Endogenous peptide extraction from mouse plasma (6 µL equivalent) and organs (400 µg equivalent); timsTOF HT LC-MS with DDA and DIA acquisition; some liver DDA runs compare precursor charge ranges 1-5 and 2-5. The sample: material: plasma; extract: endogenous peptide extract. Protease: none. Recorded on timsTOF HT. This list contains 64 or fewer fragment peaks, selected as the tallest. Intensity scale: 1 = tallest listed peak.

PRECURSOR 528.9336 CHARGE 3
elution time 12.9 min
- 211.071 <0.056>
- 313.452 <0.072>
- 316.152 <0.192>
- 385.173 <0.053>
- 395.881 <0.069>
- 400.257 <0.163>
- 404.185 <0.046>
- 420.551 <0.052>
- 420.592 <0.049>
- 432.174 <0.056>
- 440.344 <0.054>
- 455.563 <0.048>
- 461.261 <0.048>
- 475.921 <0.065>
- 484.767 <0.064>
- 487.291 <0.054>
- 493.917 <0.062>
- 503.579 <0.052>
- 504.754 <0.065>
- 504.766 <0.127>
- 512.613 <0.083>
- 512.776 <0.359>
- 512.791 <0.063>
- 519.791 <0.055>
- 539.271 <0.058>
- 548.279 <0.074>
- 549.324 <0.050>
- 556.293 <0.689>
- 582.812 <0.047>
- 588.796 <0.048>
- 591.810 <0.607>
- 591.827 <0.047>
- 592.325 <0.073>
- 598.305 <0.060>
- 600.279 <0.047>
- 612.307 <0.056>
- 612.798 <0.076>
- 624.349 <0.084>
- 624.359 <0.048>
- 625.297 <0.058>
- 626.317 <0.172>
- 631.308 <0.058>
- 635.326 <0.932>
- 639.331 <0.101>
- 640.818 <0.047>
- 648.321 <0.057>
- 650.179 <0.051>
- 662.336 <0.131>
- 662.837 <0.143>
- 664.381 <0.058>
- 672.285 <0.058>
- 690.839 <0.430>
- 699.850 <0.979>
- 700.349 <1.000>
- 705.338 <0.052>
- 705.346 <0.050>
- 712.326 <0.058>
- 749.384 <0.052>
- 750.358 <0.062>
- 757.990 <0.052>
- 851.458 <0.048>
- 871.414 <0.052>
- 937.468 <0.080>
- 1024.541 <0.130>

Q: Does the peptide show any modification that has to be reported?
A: Modifications to report: none.

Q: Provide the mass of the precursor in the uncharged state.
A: Neutral mass = 3 × (m/z − 1.00728) = 1583.779 Da.

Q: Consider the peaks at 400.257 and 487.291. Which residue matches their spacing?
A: For a gap of 87.034, the match is serine (S), with residue mass 87.032.

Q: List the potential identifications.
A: SVESASGETLHSPKVG, 0.99

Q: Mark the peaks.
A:
b3	316.152
b4-H2O	385.173
y4	400.257
y5	487.291
y10++	512.776
y11++	556.293
y12-H2O++	582.812
y12++	591.810
y6	624.349
y13-H2O++	626.317
y13++	635.326
y14-H2O++	690.839
y14++	699.850
y14++ iso1	700.349
y15++	749.384
y10	1024.541

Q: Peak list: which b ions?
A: b3.

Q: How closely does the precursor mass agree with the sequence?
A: Since the calculated m/z is 528.9336, the error works out to -0.1 ppm.

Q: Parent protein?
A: Alpha-2-HS-glycoprotein (Ahsg, P29699), residues 309 to 324.

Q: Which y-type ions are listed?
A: y4, y5, y6, y10, y11, y12, y13, y14 and y15.